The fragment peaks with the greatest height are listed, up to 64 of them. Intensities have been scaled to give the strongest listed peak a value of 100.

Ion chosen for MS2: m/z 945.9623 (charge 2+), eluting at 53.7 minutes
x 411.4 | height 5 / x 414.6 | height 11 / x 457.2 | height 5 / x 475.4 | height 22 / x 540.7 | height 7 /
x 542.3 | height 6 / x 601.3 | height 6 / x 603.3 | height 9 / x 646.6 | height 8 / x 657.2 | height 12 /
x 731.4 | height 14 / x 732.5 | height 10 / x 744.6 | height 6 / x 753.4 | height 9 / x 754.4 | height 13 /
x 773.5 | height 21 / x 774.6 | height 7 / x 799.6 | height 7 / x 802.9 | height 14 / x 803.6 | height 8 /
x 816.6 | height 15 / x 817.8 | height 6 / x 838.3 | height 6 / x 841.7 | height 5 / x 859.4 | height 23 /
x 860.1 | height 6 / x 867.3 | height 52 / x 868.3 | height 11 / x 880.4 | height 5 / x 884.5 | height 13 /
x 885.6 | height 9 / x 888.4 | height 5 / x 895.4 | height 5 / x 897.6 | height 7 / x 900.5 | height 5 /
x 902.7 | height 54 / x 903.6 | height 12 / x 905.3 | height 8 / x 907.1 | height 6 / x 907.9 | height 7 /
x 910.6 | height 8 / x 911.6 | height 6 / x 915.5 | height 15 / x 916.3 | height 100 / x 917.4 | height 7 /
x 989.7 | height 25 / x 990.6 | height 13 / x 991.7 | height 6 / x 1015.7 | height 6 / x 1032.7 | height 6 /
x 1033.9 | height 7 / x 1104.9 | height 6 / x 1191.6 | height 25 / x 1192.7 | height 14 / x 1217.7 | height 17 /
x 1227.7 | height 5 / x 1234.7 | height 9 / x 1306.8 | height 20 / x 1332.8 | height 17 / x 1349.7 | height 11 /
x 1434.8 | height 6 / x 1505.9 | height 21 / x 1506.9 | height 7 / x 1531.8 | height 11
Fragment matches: no assignments
Match: unassigned

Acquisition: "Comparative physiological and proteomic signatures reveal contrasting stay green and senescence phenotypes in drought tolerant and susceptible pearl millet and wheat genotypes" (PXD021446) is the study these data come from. Species in the dataset: Triticum aestivum and [Pennisetum] glaucum subsp. monodii. SDS/phenol protein extraction, SDS-PAGE pre-fractionation, in-gel trypsin digestion; 1 µg peptides on EASY-Spray C18 50 cm column, 90 min gradient, nESI-MS/MS on LTQ Orbitrap Elite, top-20 CID data-dependent acquisition; NSAF label-free quantification. The sample: extract: total protein, SDS-PAGE pre-fractionated, in-gel tryptic digest. Digested with trypsin. Spectra from LTQ Orbitrap Elite, fragmentation method CID. MS2 resolution: low (0.5 m/z tolerance).